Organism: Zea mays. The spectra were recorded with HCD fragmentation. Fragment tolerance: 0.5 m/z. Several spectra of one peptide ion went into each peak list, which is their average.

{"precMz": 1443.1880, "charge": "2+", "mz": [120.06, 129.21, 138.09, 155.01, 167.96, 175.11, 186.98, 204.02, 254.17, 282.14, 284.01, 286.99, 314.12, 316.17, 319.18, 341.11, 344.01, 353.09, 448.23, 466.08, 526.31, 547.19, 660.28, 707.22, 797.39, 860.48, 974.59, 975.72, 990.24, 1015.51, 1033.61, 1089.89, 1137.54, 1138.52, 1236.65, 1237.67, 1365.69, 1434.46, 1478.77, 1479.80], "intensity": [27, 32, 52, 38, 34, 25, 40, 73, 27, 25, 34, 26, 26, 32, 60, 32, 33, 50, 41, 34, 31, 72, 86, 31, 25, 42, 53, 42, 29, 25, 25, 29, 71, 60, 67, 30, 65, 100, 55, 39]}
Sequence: GEEFEDLDDTQKLEVYNSIIVESGR (confidence 0.99)
Molecular formula: C124H193N31O48 | Calculated monoisotopic mass: 2884.3614 Da | Backbone bonds with an ion: 15 of 24 | Residues whose order the peaks leave open: G1-E2, F4-D6, D8-K12, S18-I19, S23-G24
Matched peaks: 120.06 = imm F, 175.11 = y1, 186.98 = b2, 316.17 = b3, 319.18 = y3, 448.23 = y4, 547.19 = y5, 660.28 = y6, 707.22 = b6, 860.48 = y8, 974.59 = y9, 975.72 = y9 13C, 1033.61 = y18++, 1089.89 = y19++, 1137.54 = y10, 1138.52 = y10 13C, 1236.65 = y11, 1237.67 = y11 13C, 1365.69 = y12, 1434.46 = p-H2O++, 1478.77 = y13, 1479.80 = y13 13C